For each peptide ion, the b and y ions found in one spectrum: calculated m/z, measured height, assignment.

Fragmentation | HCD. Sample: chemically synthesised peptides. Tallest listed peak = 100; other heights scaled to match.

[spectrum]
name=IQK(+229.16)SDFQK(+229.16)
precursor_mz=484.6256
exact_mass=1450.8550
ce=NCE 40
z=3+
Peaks
mz 242.150 abund 11.0 b2
mz 300.208 abund 5.0 b3 2+
mz 376.276 abund 100.0 y1
mz 383.718 abund 3.0 y4 2+
mz 504.334 abund 44.0 y2
mz 599.408 abund 3.0 b3
mz 605.863 abund 22.0 y6 2+
mz 651.403 abund 38.0 y3
mz 669.893 abund 6.0 y7 2+
mz 766.430 abund 12.0 y4
mz 801.467 abund 10.0 b5
mz 853.462 abund 12.0 y5

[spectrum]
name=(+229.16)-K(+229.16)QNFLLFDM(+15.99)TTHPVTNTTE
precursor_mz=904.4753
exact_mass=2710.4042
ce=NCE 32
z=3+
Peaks
mz 148.060 abund 13.0 y1
mz 249.108 abund 19.0 y2
mz 294.218 abund 5.0 b1 2+
mz 350.156 abund 4.0 y3
mz 358.247 abund 5.0 b2 2+
mz 415.268 abund 25.0 b3 2+
mz 464.199 abund 2.0 y4
mz 488.803 abund 65.0 b4 2+
mz 545.345 abund 100.0 b5 2+
mz 565.246 abund 5.0 y5
mz 587.428 abund 7.0 b1
mz 601.887 abund 90.0 b6 2+
mz 675.421 abund 29.0 b7 2+
mz 715.487 abund 3.0 b2
mz 732.934 abund 86.0 b8 2+
mz 761.368 abund 37.0 y7
mz 806.452 abund 14.0 b9 2+
mz 829.530 abund 5.0 b3
mz 856.976 abund 13.0 b10 2+
mz 907.500 abund 16.0 b11 2+
mz 976.029 abund 13.0 b12 2+
mz 999.474 abund 3.0 y9
mz 1074.090 abund 3.0 b14 2+
mz 1089.682 abund 9.0 b5
mz 1181.635 abund 2.0 b16 2+
mz 1202.766 abund 6.0 b6
mz 1247.557 abund 2.0 y11
mz 1349.835 abund 4.0 b7
mz 1464.861 abund 5.0 b8
mz 1509.653 abund 2.0 y13

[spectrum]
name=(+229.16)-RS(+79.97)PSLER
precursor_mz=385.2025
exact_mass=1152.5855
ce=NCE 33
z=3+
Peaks
mz 175.119 abund 36.0 y1
mz 193.639 abund 40.0 b1 2+
mz 277.138 abund 80.0 b2 2+
mz 301.169 abund 13.0 y5 2+
mz 304.162 abund 14.0 y2
mz 386.271 abund 3.0 b1
mz 417.246 abund 20.0 y3
mz 490.244 abund 5.0 b6 2+
mz 504.278 abund 22.0 y4
mz 601.330 abund 100.0 y5

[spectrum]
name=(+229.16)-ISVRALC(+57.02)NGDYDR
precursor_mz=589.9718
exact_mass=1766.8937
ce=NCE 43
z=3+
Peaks
mz 175.119 abund 100.0 y1
mz 290.146 abund 5.0 y2
mz 343.254 abund 11.0 b1
mz 378.750 abund 3.0 b5 2+
mz 430.286 abund 25.0 b2
mz 435.292 abund 4.0 b6 2+
mz 453.209 abund 45.0 y3
mz 515.307 abund 5.0 b7 2+
mz 529.355 abund 9.0 b3
mz 568.236 abund 2.0 y4
mz 572.329 abund 3.0 b8 2+
mz 600.840 abund 3.0 b9 2+
mz 620.280 abund 1.0 y10 2+
mz 625.258 abund 8.0 y5
mz 658.353 abund 27.0 b10 2+
mz 713.331 abund 2.0 y12 2+
mz 739.301 abund 7.0 y6
mz 797.398 abund 6.0 b12 2+
mz 899.331 abund 8.0 y7
mz 1012.415 abund 3.0 y8
mz 1083.452 abund 4.0 y9

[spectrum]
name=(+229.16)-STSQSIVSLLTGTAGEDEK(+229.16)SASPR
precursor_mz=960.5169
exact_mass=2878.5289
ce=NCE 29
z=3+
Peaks
mz 175.119 abund 19.0 y1
mz 272.172 abund 22.0 y2
mz 317.202 abund 17.0 b1
mz 359.204 abund 16.0 y3
mz 418.250 abund 15.0 b2
mz 430.241 abund 11.0 y4
mz 437.769 abund 35.0 y6 2+
mz 502.290 abund 100.0 y7 2+
mz 505.282 abund 13.0 b3
mz 517.273 abund 12.0 y5
mz 559.804 abund 29.0 y8 2+
mz 633.341 abund 24.0 b4
mz 652.836 abund 10.0 y10 2+
mz 688.354 abund 10.0 y11 2+
mz 720.373 abund 74.0 b5
mz 738.878 abund 11.0 y12 2+
mz 767.389 abund 15.0 y13 2+
mz 817.913 abund 25.0 y14 2+
mz 833.457 abund 73.0 b6
mz 932.525 abund 51.0 b7
mz 974.513 abund 17.0 y17 2+
mz 1003.573 abund 25.0 y7
mz 1019.557 abund 49.0 b8
mz 1024.047 abund 14.0 y18 2+
mz 1080.589 abund 7.0 y19 2+
mz 1118.600 abund 21.0 y8
mz 1132.641 abund 30.0 b9
mz 1231.650 abund 7.0 y22 2+
mz 1245.725 abund 21.0 b10
mz 1304.664 abund 55.0 y10
mz 1353.216 abund 13.0 b23 2+
mz 1375.702 abund 31.0 y11
mz 1476.749 abund 12.0 y12
mz 1533.771 abund 36.0 y13
mz 1634.818 abund 37.0 y14
mz 1747.902 abund 15.0 y15
mz 1876.970 abund 9.0 b17

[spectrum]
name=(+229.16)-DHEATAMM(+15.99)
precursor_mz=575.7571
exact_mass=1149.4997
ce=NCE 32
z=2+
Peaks
mz 166.053 abund 100.0 y1
mz 297.094 abund 70.1 y2
mz 341.672 abund 31.2 b4 2+
mz 345.197 abund 7.8 b1
mz 368.131 abund 10.4 y3
mz 392.195 abund 62.4 b5 2+
mz 427.714 abund 64.9 b6 2+
mz 469.179 abund 3.9 y4
mz 482.256 abund 19.5 b2
mz 493.234 abund 7.8 b7 2+
mz 611.299 abund 35.1 b3
mz 682.336 abund 44.2 b4
mz 783.383 abund 59.7 b5
mz 854.421 abund 96.1 b6
mz 985.461 abund 40.3 b7

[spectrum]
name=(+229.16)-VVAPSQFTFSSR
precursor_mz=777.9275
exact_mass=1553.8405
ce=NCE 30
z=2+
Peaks
mz 175.119 abund 14.0 y1
mz 262.151 abund 3.0 y2
mz 329.239 abund 100.0 b1
mz 349.183 abund 4.0 y3
mz 428.307 abund 72.0 b2
mz 499.344 abund 70.0 b3
mz 597.299 abund 5.0 y5
mz 683.429 abund 3.0 b5
mz 744.367 abund 5.0 y6
mz 811.488 abund 11.0 b6
mz 958.556 abund 7.0 b7
mz 1056.511 abund 42.0 y9
mz 1059.604 abund 5.0 b8
mz 1127.548 abund 29.0 y10
mz 1226.616 abund 38.0 y11